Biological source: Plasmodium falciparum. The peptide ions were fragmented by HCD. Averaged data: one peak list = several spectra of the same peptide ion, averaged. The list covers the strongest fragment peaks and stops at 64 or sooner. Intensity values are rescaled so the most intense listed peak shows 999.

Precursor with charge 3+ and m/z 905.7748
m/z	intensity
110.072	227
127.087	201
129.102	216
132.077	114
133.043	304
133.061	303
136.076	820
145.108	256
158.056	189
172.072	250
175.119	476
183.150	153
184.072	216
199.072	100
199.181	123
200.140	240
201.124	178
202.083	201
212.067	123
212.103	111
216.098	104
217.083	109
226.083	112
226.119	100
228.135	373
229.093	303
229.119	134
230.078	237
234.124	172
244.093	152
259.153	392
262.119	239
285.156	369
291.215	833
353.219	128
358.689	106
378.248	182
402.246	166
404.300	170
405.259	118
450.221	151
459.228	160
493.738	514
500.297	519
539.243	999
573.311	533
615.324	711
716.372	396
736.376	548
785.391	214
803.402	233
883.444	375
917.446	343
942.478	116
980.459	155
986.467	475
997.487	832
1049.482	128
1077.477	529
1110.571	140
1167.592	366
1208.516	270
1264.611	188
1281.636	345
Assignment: [iTRAQ4plex]-NIQDTSNC[Carbamidomethyl]MLLNGINFYGNNLR (near certain)
Formula: C112[13C]3H183N34[15N]O37S2
Monoisotopic mass: 2714.3027 Da
Explained intensity: 65%
Bond coverage: 17 of 21
Residues the ladder does not order: I2-Q3, G18-N19, N20-L21
Peak labels: 175.119: y1; 402.246: y3; 573.311: y5; 736.376: y6; 883.444: y7; 997.487: y8; 1110.571: y9; 1167.592: y10; 1281.636: y11; 259.153: b1; 500.297: b3; 615.324: b4; 716.372: b5; 803.402: b6; 917.446: b7; 1077.477: b8; 1208.516: b9; 980.459: y8-NH3; 1264.611: y11-NH3; 785.391: b6-H2O; 1049.482: a8; 172.072: internal-NG; 184.072: internal-SN-H2O; 199.072: internal-DT-H2O; 200.140: internal-LN-CO; 202.083: internal-SN; 216.098: internal-QD-CO; 217.083: internal-DT; 228.135: internal-LN; 229.093: internal-NN; 234.124: internal-NF-CO; 244.093: internal-QD; 262.119: internal-NF; 285.156: internal-LNG; 133.043: imm(C(cam)); 136.076: imm(Y); 145.108: whole tag